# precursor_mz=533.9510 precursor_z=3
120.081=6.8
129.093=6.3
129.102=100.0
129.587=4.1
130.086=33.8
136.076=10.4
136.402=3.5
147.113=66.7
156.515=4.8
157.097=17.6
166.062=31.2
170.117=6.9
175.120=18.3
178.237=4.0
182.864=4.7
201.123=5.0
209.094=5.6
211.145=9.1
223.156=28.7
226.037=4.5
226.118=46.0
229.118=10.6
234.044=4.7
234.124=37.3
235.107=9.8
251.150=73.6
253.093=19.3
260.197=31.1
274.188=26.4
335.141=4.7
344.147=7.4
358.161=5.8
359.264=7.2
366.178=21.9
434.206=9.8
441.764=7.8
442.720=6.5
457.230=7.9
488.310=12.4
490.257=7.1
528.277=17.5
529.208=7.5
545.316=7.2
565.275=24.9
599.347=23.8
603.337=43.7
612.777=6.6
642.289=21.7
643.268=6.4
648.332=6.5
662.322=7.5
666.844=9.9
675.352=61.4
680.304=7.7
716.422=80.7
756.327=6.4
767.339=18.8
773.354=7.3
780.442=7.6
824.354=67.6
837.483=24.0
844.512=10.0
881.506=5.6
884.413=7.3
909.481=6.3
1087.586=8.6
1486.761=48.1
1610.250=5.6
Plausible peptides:
  LHDFENKLDEVIK (99%)
Modified residues: none | Theoretical neutral mass: 1598.8304 Da | Precursor error: +0.5 ppm
Explained peaks:
- 120.081: imm. F
- 129.102: y1-H2O
- 130.086: y1-NH3
- 147.113: y1
- 201.123: internal LD-CO
- 223.156: a2
- 229.118: internal LD
- 251.150: b2
- 253.093: internal HD
- 260.197: y2
- 344.147: internal DEV
- 358.161: internal LDE
- 359.264: y3
- 366.178: b3
- 434.206: b7-NH3 2+
- 442.720: b7 2+
- 457.230: internal LDEV
- 488.310: y4
- 490.257: b8-H2O 2+
- 528.277: p-NH3 3+
- 529.208: internal HDFE
- 603.337: y5
- 612.777: b10-NH3 2+
- 642.289: b5
- 662.322: b11-NH3 2+
- 666.844: y11-NH3 2+
- 675.352: y11 2+
- 716.422: y6
- 756.327: b6
- 844.512: y7
- 884.413: b7
- 1087.586: y9
- 1486.761: y12

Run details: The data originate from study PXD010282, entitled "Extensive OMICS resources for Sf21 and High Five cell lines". Organisms in this study: Spodoptera frugiperda and Trichoplusia ni. Sample details: strain: High Five; material: cells; extract: tryptic peptides, high pH reversed-phase prefractionated; method: MaxQuant Andromeda peak list, HCD FTMS. The protease used was trypsin. Processing: isotope clusters collapsed and converted to charge 1; other peaks left as measured.